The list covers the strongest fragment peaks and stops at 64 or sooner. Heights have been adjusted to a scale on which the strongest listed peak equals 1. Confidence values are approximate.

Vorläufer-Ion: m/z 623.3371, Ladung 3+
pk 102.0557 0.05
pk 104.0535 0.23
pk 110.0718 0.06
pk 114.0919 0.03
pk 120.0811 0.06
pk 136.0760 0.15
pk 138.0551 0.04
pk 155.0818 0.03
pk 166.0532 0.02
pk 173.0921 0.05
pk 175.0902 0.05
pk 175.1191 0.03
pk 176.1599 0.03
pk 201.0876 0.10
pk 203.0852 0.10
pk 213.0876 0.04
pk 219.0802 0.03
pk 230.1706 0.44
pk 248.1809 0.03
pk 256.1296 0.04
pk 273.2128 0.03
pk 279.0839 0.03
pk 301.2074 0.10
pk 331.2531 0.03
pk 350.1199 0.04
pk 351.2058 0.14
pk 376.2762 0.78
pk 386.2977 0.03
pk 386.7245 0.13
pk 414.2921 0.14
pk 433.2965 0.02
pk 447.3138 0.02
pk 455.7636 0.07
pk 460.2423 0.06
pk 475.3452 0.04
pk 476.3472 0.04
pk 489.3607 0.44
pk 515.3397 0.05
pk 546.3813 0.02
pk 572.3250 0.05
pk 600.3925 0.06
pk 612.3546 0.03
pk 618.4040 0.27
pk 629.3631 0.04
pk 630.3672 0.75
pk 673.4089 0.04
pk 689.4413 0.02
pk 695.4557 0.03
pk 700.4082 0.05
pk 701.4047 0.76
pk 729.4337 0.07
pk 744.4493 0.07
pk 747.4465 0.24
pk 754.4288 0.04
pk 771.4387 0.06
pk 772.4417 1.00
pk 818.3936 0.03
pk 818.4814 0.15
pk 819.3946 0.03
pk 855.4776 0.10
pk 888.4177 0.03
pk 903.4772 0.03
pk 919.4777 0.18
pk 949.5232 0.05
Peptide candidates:
1) [+229.1629]-AITDAAM[+15.9949]MAEELK[+229.1629] (0.99)
Chemical formula: C74[13C]8H140N16[15N]2O26S2
Calculated monoisotopic mass: 1866.9837 Da
Precursor error: +3.1 ppm
Explained intensity: 81%
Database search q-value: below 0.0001
Precursor neutral mass: 1866.989 Da
Stretches of unproven order: none
Annotation: Imm-E at 102.0557 | Imm-M at 104.0535 | int AE-CO at 173.0921 | int MA-CO at 175.0902 | int AE at 201.0876 | int MA at 203.0852 | int AM[+15.9949] at 219.0802 | tag ion at 230.1706 | a(1) at 273.2128 | int M[+15.9949]M at 279.0839 | b(1) at 301.2074 | int AM[+15.9949]M at 350.1199 | y(1) at 376.2762 | a(2) at 386.2977 | b(2) at 414.2921 | y(2) at 489.3607 | b(3) at 515.3397 | y(3)-H2O at 600.3925 | b(4)-H2O at 612.3546 | y(3) at 618.4040 | b(4) at 630.3672 | a(5) at 673.4089 | b(5) at 701.4047 | y(4)-H2O at 729.4337 | a(6) at 744.4493 | y(4) at 747.4465 | b(6)-H2O at 754.4288 | b(6) at 772.4417 | y(5) at 818.4814 | b(7)-CH4SO at 855.4776 | b(7) at 919.4777 | y(6) at 949.5232

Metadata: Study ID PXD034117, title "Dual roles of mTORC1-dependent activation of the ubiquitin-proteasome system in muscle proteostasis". In terms of species, the sample is from Mus musculus. The sample: material: skeletal muscle. The digesting enzyme was trypsin. Instrument of acquisition: Q Exactive HF.